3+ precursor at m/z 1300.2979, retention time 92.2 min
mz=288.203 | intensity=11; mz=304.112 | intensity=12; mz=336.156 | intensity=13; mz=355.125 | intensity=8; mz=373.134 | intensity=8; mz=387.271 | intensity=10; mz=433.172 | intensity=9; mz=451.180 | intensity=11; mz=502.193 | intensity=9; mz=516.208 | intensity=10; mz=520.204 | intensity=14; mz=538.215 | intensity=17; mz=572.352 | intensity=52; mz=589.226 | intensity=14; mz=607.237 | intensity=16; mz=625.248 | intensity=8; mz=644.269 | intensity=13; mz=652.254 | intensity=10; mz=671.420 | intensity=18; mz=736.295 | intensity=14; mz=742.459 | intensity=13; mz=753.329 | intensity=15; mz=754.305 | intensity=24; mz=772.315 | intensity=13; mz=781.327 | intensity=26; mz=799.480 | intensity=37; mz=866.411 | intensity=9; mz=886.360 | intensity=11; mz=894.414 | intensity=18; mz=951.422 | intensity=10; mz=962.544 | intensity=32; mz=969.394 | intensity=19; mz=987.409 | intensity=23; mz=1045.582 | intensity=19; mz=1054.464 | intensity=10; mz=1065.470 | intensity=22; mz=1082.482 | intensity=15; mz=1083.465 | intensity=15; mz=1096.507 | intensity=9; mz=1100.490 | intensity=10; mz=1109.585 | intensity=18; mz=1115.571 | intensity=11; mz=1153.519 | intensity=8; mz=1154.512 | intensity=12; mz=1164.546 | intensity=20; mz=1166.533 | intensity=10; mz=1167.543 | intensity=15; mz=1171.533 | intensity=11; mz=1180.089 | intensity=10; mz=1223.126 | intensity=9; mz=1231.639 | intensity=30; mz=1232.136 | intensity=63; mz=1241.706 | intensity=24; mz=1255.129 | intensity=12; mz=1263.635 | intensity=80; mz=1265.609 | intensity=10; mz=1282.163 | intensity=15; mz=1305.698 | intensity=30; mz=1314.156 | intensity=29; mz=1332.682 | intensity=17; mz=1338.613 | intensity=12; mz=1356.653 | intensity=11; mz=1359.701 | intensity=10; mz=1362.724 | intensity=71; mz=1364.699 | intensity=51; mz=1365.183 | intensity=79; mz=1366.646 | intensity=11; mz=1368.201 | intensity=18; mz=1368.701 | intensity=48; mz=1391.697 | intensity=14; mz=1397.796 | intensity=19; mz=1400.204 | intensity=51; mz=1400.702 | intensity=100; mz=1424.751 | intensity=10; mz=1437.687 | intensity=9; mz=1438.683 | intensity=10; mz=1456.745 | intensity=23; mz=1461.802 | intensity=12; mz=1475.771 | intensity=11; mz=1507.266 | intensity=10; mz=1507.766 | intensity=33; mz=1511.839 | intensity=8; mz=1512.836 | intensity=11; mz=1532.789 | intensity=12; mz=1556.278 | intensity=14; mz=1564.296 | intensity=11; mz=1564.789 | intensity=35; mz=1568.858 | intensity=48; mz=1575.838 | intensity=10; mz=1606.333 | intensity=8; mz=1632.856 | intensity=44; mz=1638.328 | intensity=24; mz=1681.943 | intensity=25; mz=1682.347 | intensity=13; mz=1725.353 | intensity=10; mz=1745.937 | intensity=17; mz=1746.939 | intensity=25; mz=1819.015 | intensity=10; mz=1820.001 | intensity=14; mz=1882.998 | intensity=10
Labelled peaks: y2 +IR (288.203) | y3 +V (387.271) | y5 +GQ (572.352) | y6 +V (671.420) | y7 +A (742.459) | y8 +G (799.480) | y9 +Y (962.544) | y10 +M(+15.99) (1109.585) | y12 +PV (1305.698) | y13 +G (1362.724) | y14 +V (1461.802) | y15 +N (1575.838) | y16 +G (1632.856) | y17 +L (1745.937) | y18 +H (1882.998) | y23 2+ (1263.635) | y24 2+ +T (1314.156) | y26 2+ +AT (1400.204) | y27 2+ +L (1456.745) | y28 2+ +T (1507.266) | y29 2+ +N (1564.296) | b3 +AYT (336.156) | b4 +D (451.180) | b5 +S (538.215) | b6 +S (625.248) | b7 +F (772.315) | b8 +N (886.360) | b9 +T (987.409) | b10 +L (1100.490) | b11 +A (1171.533) | y10-CH4SO (1045.582) | y12-CH4SO (1241.706) | y14-CH4SO (1397.796) | y15-CH4SO (1511.839) | y16-CH4SO (1568.858) | y17-CH4SO (1681.943) | y23-CH4SO 2+ (1231.639) | y23-NH3 2+ (1255.129) | y24-CH4SO 2+ (1282.163) | y26-CH4SO 2+ (1368.201) | y26-NH3 2+ (1391.697) | y27-CH4SO 2+ (1424.751) | b4-H2O (433.172) | b5-H2O (520.204) | b6-H2O (607.237) | b7-H2O (754.305) | b9-H2O (969.394) | b10-H2O (1082.482) | b10-NH3 (1083.465) | b11-H2O (1153.519) | b11-NH3 (1154.512) | internal PAEW(+31.99) (516.208) | internal PAEW(+31.99)Q (644.269) | internal PAEW(+31.99)QH (781.327) | y23-CH4SO 2+ M+1 (1232.136) | y26-CH4SO 2+ M+1 (1368.701) | y26 2+ M+1 (1400.702) | y28 2+ M+1 (1507.766) | y15-CH4SO M+1 (1512.836) | y29 2+ M+1 (1564.789) | y17 M+1 (1746.939)
Candidate: AYTDSSFNTLATTPAEW(+31.99)QHLGNVGPVM(+15.99)YGAVGQVIR
Confidence: 0.80
Measured neutral mass: 3897.872 Da

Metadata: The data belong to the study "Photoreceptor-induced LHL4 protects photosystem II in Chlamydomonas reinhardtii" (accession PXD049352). Sampled organism(s): Chlamydomonas reinhardtii. Enzyme used for proteolysis: trypsin. The data come from Orbitrap Exploris 480.